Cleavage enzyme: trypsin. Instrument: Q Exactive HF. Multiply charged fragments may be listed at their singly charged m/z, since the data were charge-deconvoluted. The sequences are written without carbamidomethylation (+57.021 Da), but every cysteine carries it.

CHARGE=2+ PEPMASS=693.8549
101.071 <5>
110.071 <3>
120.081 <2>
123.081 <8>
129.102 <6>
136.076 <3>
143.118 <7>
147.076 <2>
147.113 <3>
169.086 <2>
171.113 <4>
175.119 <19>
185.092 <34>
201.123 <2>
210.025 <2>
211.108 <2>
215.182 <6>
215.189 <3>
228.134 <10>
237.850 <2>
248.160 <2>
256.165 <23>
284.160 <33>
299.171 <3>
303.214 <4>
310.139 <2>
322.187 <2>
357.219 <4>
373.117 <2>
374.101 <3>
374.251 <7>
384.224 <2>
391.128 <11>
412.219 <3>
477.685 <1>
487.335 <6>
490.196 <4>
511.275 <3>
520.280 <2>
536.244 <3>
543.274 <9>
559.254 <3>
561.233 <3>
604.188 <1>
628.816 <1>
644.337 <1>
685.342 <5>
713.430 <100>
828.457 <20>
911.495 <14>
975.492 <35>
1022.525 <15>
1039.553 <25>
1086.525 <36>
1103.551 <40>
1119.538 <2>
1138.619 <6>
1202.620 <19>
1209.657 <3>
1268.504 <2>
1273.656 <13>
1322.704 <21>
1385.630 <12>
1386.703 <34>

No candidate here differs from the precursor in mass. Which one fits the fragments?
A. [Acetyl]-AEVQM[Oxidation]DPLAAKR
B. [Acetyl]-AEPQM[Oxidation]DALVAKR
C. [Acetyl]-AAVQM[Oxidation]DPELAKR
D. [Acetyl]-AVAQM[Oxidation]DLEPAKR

Option: C; peptide: [Acetyl]-AAVQM[Oxidation]DPELAKR.

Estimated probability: 0.99
Annotation: 713.430 [y_6]; 1103.551 [y_9]; 1086.525 [y_9-NH3]; 975.492 [y_8]; 185.092 [b_2]; 1386.703 [precursor]; 284.160 [b_3]; 1039.553 [y_9-CH4SO]; 256.165 [a_3]; 828.457 [y_7]; 175.119 [y_1]; 1202.620 [y_10]; 911.495 [y_8-CH4SO]; 1273.656 [y_11]; 391.128 [internal-QM[Oxidation]D]; 228.134 [internal-VQ]; 543.274 [y_9-H2O^2+]; 374.251 [y_3]; 143.118 [internal-AV-CO]; 487.335 [y_4]; 1138.619 [y_10-CH4SO]; 101.071 [immonium Q]; 685.342 [precursor-NH3^2+]; 171.113 [internal-AV]; 357.219 [y_6^2+]; 303.214 [y_2]; 490.196 [internal-VQM[Oxidation]D]; 559.254 [b_5]; 412.219 [b_4]; 299.171 [internal-AVQ]; 1209.657 [y_11-CH4SO]; 384.224 [a_4]; 628.816 [y_11-NH3^2+]